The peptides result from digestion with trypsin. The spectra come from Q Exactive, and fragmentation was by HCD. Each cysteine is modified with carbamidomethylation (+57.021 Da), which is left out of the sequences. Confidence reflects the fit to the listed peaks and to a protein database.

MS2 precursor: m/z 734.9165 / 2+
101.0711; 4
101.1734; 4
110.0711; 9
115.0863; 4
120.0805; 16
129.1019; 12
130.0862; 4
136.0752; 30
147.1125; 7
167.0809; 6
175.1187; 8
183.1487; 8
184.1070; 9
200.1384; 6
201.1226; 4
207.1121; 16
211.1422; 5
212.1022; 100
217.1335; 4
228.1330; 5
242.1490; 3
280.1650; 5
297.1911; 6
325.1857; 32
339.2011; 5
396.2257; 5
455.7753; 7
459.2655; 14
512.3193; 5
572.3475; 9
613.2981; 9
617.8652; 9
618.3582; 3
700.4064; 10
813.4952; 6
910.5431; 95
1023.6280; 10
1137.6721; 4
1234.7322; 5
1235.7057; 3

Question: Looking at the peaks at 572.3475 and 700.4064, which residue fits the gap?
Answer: The two peaks differ by 128.0589; this matches glutamine (Q), residue mass 128.0586.

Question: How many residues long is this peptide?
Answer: 14 residues long.

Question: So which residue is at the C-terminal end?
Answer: Arginine, i.e. R.

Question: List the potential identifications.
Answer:
1) AYPNLPIQLGGGIR - firm, 99%

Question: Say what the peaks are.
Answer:
101.0711	Imm-Q
136.0752	Imm-Y
175.1187	y1
183.1487	int LP-CO
184.1070	int PN-CO
200.1384	int NL-CO
207.1121	a2
211.1422	int LP
212.1022	int PN
228.1330	int NL
242.1490	int IQ
325.1857	int PNL
339.2011	int PIQ
455.7753	y9++
459.2655	y5
512.3193	y10++
572.3475	y6
617.8652	y12++
700.4064	y7
813.4952	y8
910.5431	y9
1023.6280	y10
1137.6721	y11
1234.7322	y12

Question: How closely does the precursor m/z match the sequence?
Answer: m/z (calc) = 734.9172; error = -0.9 ppm.

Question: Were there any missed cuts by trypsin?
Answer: No site was missed.

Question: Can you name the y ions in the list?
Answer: y1, y5, y6, y7, y8, y9, y10, y11 and y12.